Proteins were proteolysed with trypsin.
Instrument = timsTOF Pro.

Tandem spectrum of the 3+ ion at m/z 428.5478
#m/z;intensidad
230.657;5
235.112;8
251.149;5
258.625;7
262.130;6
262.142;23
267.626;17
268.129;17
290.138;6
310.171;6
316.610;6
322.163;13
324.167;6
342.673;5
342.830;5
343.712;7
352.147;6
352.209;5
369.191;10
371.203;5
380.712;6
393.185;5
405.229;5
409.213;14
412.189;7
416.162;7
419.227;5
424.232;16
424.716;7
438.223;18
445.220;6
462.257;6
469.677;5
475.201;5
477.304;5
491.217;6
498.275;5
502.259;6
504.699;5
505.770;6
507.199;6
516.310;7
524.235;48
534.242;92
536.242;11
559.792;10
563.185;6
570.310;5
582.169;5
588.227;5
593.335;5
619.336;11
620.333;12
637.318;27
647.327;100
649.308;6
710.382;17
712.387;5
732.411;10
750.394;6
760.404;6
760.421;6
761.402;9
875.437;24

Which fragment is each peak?
647.33 (b5) | 534.24 (b4) | 524.24 (y4) | 637.32 (y5) | 875.44 (b7) | 262.14 (y2) | 438.22 (b7^2+) | 267.63 (b4^2+) | 409.21 (y3) | 322.16 (b2) | 619.34 (a5) | 732.41 (a6) | 369.19 (internal RPD) | 559.79 (y9^2+) | 750.39 (y6) | 380.71 (b6^2+) | 507.20 (y4-NH3) | 324.17 (b5^2+) | 760.40 (b6) | 491.22 (internal IDFD)

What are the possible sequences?
[Formyl]-HRPDLIDFDK
Est. probability: 0.85

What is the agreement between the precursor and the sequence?
Expected m/z 428.5508; deviation -7.0 ppm.